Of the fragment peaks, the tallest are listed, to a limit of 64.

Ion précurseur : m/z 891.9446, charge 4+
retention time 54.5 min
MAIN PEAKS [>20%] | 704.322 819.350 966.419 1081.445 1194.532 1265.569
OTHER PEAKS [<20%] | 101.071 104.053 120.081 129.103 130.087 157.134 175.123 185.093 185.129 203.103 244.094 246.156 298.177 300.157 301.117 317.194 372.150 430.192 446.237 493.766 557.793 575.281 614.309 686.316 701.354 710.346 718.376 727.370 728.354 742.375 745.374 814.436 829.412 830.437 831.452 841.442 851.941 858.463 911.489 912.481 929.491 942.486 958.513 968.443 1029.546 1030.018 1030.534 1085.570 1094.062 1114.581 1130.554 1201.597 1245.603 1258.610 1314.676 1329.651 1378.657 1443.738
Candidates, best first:
#1 TTLSDNLLAGAGMISKELAGDQLALDFDEEEAAR [almost certain]
Modifications: none; Elemental formula: C151H246N40O57S; Error: +5.4 ppm; Explained intensity: 73%; Cleavages seen: 18 of 33; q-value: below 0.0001; Taxon: Methanococcus maripaludis; Observed mass: 3563.749 Da; Residues the ladder does not order: L3-L7, G10-G12, M13-E17, L18-D21, A33-R34
Peak annotations: 246.16 [y2], 317.19 [y3], 446.24 [y4], 575.28 [y5], 704.32 [y6], 819.35 [y7], 966.42 [y8], 1081.45 [y9], 1194.53 [y10], 1265.57 [y11], 1378.66 [y12], 203.10 [b2], 745.37 [b7], 858.46 [b8], 929.49 [b9], 1114.58 [b12], 851.94 [b17++], 1030.02 [b21++], 1094.06 [b22++], 686.32 [y6-H2O], 185.09 [b2-H2O], 298.18 [b3-H2O], 727.37 [b7-H2O], 728.35 [b7-NH3], 911.49 [b9-H2O], 157.13 [int(LA-CO)], 185.13 [int(LA)], 244.09 [int(DQ)], 300.16 [int(ALD)], 301.12 [int(GDQ)], 372.15 [int(AGDQ)], 430.19 [int(LSDN)], 101.07 [immonium Q], 104.05 [immonium M], 120.08 [immonium F]

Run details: The study's record names Nitratidesulfovibrio vulgaris str. Hildenborough and Methanococcus maripaludis S2. The sample: treatment: monoculture; material: whole cells; medium: CCMA medium, anaerobic, 37 °C; time: stationary phase. The peptides come from proteins digested with trypsin. Note that the data were acquired on Orbitrap Exploris 480 with HCD fragmentation.